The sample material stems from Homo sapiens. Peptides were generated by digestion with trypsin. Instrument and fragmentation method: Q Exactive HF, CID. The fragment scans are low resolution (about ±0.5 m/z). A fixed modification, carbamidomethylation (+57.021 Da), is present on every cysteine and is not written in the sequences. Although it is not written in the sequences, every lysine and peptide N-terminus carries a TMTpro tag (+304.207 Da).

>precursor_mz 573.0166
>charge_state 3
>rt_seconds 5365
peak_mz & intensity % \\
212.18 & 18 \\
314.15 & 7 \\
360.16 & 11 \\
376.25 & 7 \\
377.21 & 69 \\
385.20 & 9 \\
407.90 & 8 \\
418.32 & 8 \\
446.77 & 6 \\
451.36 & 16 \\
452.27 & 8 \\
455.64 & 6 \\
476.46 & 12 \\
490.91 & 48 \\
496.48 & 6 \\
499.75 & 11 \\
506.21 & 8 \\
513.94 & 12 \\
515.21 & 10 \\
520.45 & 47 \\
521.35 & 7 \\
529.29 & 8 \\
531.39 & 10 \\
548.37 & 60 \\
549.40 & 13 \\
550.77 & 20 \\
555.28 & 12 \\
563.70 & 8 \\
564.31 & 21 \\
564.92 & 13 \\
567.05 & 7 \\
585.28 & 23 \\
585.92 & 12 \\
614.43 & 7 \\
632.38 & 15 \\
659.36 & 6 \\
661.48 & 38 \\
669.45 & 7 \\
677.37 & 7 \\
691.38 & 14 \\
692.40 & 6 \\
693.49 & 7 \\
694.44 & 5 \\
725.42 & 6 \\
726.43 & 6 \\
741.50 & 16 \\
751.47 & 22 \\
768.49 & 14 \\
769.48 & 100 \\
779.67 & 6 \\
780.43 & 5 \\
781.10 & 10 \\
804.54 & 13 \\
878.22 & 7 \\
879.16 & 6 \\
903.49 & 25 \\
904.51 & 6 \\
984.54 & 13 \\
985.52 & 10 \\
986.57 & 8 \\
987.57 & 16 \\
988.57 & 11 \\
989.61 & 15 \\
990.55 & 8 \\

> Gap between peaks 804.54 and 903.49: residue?
The gap equals 98.95 and corresponds to valine (V), which has a residue mass of 99.07.

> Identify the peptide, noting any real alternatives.
CLLLVHEPK
Probability: 98%
Close rivals: none found

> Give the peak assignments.
451.36 (y1), 548.37 (y2), 677.37 (y3), 407.90 (y4++), 513.94 (y6++), 691.38 (b3), 804.54 (b4), 903.49 (b5), 585.28 (b7++), 531.39 (y2-NH3), 659.36 (y3-H2O), 549.40 (y2 iso1), 692.40 (b3 iso1), 904.51 (b5 iso1)

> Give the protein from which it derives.
Kinesin-like protein KIF2C (KIF2C, Q99661), residues 287 to 295.

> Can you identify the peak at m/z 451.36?
The peak at m/z 451.36 comes from y1, that is, the last residue (K), charge 1+.

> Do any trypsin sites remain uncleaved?
None present.

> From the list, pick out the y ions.
y1, y2, y3, y4 and y6.